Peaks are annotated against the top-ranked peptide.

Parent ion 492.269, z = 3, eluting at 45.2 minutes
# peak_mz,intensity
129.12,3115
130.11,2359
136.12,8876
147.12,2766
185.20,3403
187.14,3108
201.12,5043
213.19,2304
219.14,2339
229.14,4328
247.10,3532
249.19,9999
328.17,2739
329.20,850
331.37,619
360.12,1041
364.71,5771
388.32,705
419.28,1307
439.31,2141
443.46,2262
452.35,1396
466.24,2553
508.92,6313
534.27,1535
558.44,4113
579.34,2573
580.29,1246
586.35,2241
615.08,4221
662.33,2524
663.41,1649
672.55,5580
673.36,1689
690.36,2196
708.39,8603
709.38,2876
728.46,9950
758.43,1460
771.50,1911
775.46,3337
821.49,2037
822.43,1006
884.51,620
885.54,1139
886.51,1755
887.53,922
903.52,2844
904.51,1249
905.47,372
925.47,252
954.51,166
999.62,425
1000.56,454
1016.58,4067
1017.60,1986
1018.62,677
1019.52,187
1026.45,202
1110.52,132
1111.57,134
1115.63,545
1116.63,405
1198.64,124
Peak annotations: 147.12 (y1 +K); 419.28 (y4 +NAS); 534.27 (y5 +D); 662.33 (y6 +K); 775.46 (y7 +L); 388.32 (y7²⁺); 903.52 (y8 +Q); 452.35 (y8²⁺); 1016.58 (y9 +L); 508.92 (y9²⁺); 1115.63 (y10 +V); 558.44 (y10²⁺); 615.08 (y11²⁺ +L); 672.55 (y12²⁺ +D); 247.10 (b2 +MD); 360.12 (b3 +L); 129.12 (y1-H2O); 758.43 (y7-NH3); 885.54 (y8-H2O); 886.51 (y8-NH3); 443.46 (y8-H2O²⁺); 999.62 (y9-NH3); 229.14 (b2-H2O); 219.14 (a2); 887.53 (y8-NH3 iso1); 904.51 (y8 iso1); 1017.60 (y9 iso1); 1116.63 (y10 iso1)
Ranking: {"MDLVLQLKDNASK": "99%"}
Formula: C63H111N17O21S; Share of listed intensity explained: 42%; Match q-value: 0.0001; Protein's organism: Mus musculus; Observed mass: 1473.785 Da

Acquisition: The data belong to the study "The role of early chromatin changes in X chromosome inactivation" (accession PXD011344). Sample origin: Mus musculus. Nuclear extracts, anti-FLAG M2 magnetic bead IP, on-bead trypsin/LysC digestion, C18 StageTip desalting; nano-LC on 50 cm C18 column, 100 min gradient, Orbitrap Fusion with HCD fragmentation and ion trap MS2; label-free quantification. Conditions of this sample: strain: TX1072 female embryonic stem cell line or derived clone; material: embryonic stem cell nuclear extract; extract: anti-FLAG immunoprecipitation, on-bead digest. Cleaved with trypsin. Instrument and fragmentation method: Orbitrap Fusion, HCD. The fragment scans are low resolution (about ±0.5 m/z).